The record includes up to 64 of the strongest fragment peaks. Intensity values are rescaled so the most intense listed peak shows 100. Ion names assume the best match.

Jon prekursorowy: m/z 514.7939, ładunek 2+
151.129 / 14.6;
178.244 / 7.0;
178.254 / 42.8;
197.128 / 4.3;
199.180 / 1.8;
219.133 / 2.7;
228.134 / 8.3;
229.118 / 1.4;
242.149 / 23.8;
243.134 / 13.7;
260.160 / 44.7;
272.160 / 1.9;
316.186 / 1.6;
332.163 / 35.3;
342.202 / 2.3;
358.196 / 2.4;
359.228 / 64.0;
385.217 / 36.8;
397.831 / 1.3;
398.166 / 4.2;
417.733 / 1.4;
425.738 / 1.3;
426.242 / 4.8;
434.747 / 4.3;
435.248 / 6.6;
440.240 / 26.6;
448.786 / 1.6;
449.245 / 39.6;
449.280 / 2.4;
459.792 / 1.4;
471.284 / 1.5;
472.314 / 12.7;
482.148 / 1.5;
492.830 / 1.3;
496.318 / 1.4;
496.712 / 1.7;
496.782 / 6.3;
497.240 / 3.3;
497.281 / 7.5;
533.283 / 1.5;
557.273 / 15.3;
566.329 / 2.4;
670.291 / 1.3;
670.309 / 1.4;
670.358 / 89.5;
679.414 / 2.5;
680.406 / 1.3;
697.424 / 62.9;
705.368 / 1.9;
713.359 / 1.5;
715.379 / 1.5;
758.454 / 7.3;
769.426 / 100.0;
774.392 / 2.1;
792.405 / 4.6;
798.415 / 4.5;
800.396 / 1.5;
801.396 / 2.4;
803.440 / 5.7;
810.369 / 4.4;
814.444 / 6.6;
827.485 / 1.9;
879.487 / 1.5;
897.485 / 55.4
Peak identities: 260.160 is y2 | 359.228 is y3 | 472.314 is y4 | 697.424 is y6 | 332.163 is b3 | 557.273 is b5 | 670.358 is b6 | 769.426 is b7 | 897.485 is b8 | 242.149 is y2-H2O | 243.134 is y2-NH3 | 342.202 is y3-NH3 | 228.134 is internal-VQ | 566.329 is internal-PQLVQ
Peptide call: ALM[+15.9949]PQLVQL - 99%
Precursor mass error: -0.3 ppm | Bonds covered: 5 of 8 | From protein: Probable E3 ubiquitin-protein ligase HECTD4 (HECTD4, Q9Y4D8)

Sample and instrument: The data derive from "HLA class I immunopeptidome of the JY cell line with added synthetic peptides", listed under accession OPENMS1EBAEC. The biological source of the sample is Homo sapiens. The sample: strain: JY cell line. No digest: the peptides were measured without adding a protease. Fragmentation was carried out by CID.